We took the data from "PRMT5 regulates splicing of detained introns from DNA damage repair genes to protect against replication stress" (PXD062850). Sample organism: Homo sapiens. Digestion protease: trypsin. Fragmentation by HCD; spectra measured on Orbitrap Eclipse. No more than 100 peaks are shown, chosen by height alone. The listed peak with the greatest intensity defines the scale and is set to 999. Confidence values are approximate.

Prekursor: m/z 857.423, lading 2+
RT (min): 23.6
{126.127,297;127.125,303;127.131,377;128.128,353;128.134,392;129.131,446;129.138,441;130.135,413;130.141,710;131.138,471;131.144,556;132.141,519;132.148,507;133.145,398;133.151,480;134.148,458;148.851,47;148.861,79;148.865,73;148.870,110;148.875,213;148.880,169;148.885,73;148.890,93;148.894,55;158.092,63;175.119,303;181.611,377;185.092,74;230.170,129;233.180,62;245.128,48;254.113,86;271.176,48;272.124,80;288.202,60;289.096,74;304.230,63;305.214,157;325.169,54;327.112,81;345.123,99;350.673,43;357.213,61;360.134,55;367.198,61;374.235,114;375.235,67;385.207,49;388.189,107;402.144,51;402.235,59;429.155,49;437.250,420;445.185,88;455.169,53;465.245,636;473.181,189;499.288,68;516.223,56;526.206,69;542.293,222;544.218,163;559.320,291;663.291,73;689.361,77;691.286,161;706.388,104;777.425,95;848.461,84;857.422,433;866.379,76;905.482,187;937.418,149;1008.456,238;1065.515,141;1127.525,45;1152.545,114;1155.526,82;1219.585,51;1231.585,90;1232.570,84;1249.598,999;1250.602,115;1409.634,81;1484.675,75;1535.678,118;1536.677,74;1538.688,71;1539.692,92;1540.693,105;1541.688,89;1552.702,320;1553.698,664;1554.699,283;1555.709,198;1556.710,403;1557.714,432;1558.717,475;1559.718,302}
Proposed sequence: [TMTpro]-C[Carbamidomethyl]PSC[Carbamidomethyl]GAAFPSSLR
P(correct): 0.99
Could also be: -
Molecular formula: C66[13C]7H117N19[15N]2O22S2 | Matched intensity: 67% | Protein match: Zinc finger protein 574 (ZNF574, Q6ZN55) | Neutral mass: 1712.831 Da | Order not shown by the fragments: P9-S11
Peak identities: {"175.119": "y1", "288.202": "y2", "559.320": "y5", "706.388": "y6", "777.425": "y7", "848.461": "y8", "905.482": "y9", "1065.515": "y10", "1152.545": "y11", "1249.598": "y12", "465.245": "b1", "866.379": "b5", "937.418": "b6", "1008.456": "b7", "1155.526": "b8", "158.092": "y1-NH3", "271.176": "y2-NH3", "542.293": "y5-NH3", "689.361": "y6-NH3", "1231.585": "y12-H2O", "1232.570": "y12-NH3", "437.250": "a1", "1127.525": "a8", "857.422": "p 2+", "254.113": "int(PSS-H2O)", "272.124": "int(PSS)", "289.096": "int(C[Carbamidomethyl]GA)", "327.112": "int(PSC[Carbamidomethyl]-H2O)", "345.123": "int(PSC[Carbamidomethyl])", "360.134": "int(C[Carbamidomethyl]GAA)", "385.207": "int(PSSL)", "402.144": "int(PSC[Carbamidomethyl]G)", "473.181": "int(PSC[Carbamidomethyl]GA)", "544.218": "int(PSC[Carbamidomethyl]GAA)", "305.214": "tag ion", "126.127": "reporter ion", "127.125": "reporter ion", "127.131": "reporter ion", "128.128": "reporter ion", "128.134": "reporter ion", "129.131": "reporter ion", "129.138": "reporter ion", "130.135": "reporter ion", "130.141": "reporter ion", "131.138": "reporter ion", "131.144": "reporter ion", "132.141": "reporter ion", "132.148": "reporter ion", "133.145": "reporter ion", "133.151": "reporter ion", "134.148": "reporter ion", "1250.602": "y12 isotope"}